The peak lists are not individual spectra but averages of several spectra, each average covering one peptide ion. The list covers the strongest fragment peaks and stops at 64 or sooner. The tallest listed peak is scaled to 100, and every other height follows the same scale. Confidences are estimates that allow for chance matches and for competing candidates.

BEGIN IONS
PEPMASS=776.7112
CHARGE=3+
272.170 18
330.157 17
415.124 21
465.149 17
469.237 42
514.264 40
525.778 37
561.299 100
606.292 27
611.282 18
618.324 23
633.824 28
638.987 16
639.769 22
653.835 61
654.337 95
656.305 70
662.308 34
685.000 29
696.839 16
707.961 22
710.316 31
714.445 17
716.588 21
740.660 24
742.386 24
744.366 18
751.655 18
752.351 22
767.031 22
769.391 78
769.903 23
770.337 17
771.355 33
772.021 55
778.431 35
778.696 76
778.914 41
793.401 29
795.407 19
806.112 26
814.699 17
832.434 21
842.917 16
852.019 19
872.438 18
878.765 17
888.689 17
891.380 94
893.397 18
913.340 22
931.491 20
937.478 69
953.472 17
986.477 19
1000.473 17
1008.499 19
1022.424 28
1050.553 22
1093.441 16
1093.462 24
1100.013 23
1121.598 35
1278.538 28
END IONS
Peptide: YHQQVLPALANAMDDFQNPR
Confidence: 99%
Other candidates: none
PTMs: none | Elemental formula: C102H154N30O31S | Calculated mass: 2327.1117 Da | Order not fixed by the main ion series: Y1-V5, P7-A8, D14-F16, Q17-N18, P19-R20
Peak identities:
272.170: y2
469.237: b8²⁺
514.264: y4
525.778: b9²⁺
561.299: b10²⁺
618.324: b11²⁺
639.769: y11²⁺
653.835: b12²⁺
654.337: b12²⁺ isotope
656.305: b5
752.351: b6-NH3
769.391: b6
771.355: y14-H2O²⁺
891.380: y7
937.478: b8
1022.424: y8
1050.553: b9
1093.462: y9
1121.598: b10
1278.538: y11

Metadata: The sample was obtained from Zea mays. Dissociation method: CID.